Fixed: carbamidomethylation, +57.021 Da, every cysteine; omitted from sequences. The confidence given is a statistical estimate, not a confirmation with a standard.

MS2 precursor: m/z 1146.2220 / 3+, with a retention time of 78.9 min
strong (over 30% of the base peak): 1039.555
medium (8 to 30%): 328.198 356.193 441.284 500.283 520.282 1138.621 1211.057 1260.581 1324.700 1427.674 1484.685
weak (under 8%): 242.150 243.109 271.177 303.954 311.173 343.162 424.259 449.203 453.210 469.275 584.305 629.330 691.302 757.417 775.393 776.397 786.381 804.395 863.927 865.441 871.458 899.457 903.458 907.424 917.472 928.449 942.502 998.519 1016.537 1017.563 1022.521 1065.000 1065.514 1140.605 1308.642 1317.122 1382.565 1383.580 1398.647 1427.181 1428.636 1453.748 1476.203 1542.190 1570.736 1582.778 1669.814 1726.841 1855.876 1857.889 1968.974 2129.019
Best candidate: IGAGGIDGYLVEYCLEGSEEWVPANKEPVER
Confidence: secure
Other possibilities: none found
Mods: only the fixed ones
Elemental formula: C152H230N38O51S
Theoretical neutral mass: 3435.6293 Da
Precursor mass error: +4.3 ppm
Explained intensity: 87%
Protein: Myosin-binding protein C, fast-type (Mybpc2, Q5XKE0)
Organism: Mus musculus
Order not fixed by the main ion series: I1-A3, E12-Y13, P28-R31
Peak assignments:
mz,ion
242.150,b3+
243.109,int GAGG
328.198,a5+
343.162,int GGID
356.193,b5+
441.284,a6+
449.203,int IDGY
469.275,b6+
500.283,y4+
520.282,y9++
584.305,b7+
629.330,y5+
757.417,y6+
776.397,a9+
786.381,b9-H2O+
804.395,b9+
863.927,y15++
871.458,y7+
899.457,b10-H2O+
917.472,b10+
928.449,y16++
942.502,y8+
998.519,b11-H2O+
1016.537,b11+
1022.521,y9-NH3+
1039.555,y9+
1065.000,y18++
1138.621,y10+
1211.057,y20++
1260.581,y21++
1308.642,b13+
1317.122,y22++
1324.700,y11+
1398.647,y23++
1427.181,y24++
1427.674,y24++ M+1
1453.748,y12+
1476.203,y25-NH3++
1484.685,y25++
1582.778,y13+
1669.814,y14+
1726.841,y15+
1855.876,y16+
1968.974,y17+
2129.019,y18+

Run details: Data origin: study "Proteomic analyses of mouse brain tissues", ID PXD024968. Sample source (organism): Mus musculus. Proteolytic enzyme: trypsin. Which instrument and fragmentation? Q Exactive HF and HCD.